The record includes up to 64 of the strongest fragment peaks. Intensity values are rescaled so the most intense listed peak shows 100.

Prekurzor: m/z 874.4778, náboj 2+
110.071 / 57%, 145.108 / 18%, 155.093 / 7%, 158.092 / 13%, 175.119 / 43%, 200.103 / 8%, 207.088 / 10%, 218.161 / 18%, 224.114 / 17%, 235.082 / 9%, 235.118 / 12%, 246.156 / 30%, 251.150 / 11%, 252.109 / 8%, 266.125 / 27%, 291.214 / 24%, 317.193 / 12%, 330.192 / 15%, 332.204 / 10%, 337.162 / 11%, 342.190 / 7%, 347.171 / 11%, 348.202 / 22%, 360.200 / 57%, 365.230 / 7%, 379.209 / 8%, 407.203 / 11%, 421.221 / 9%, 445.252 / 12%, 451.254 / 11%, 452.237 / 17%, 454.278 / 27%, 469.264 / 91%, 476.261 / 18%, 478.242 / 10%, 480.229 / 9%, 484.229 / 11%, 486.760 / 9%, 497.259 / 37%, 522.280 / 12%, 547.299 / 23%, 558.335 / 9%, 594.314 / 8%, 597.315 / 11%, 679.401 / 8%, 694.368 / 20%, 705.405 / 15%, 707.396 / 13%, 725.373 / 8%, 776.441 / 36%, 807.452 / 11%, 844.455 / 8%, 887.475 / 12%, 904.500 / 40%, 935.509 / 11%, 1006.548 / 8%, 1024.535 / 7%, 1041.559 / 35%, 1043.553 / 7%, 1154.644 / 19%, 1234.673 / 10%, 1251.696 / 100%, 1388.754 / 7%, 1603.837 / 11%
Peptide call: (+144.10)-TNHPLHQAFLQAAR [99%]
PTMs: an iTRAQ 4-plex tag on the N-terminus
Monoisotopic mass: 1746.9400 Da
Mass error: +0.6 ppm
Explained intensity: 83%
From protein: Choline dehydrogenase, mitochondrial (Chdh, Q8BJ64)
Protein's organism: Mus musculus
Peak labels: immonium H = 110.071; tag ion = 145.108; y1-NH3+ = 158.092; y1+ = 175.119; int QA = 200.103; a1+ = 218.161; int NH-CO = 224.114; int HP = 235.118; b1+ = 246.156; int LH = 251.150; int NH = 252.109; int HQ = 266.125; y3+ = 317.193; a2+ = 332.204; int HQA = 337.162; b2-H2O+ = 342.190; int QAF = 347.171; int HPL = 348.202; b2+ = 360.200; int LHQ = 379.209; y4+ = 445.252; a3+ = 469.264; int PLHQ = 476.261; b7-NH3++ = 478.242; b3-NH3+ = 480.229; int HQAF = 484.229; b7++ = 486.760; b3+ = 497.259; b8++ = 522.280; int PLHQA = 547.299; y5+ = 558.335; b4+ = 594.314; a5+ = 679.401; int PLHQAF = 694.368; y6+ = 705.405; b5+ = 707.396; y7+ = 776.441; b6+ = 844.455; y8-NH3+ = 887.475; y8+ = 904.500; y9-NH3+ = 1024.535; y9+ = 1041.559; b8+ = 1043.553; y10+ = 1154.644; y11-NH3+ = 1234.673; y11+ = 1251.696; y12+ = 1388.754

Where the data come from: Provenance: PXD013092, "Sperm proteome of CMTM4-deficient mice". organism=Mus musculus. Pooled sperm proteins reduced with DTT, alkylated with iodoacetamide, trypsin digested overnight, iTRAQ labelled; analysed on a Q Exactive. The sample: material: sperm; itraq mix: Cmtm4 knockout and wild type. Proteolysis was carried out with trypsin. Note that the instrument was Q Exactive.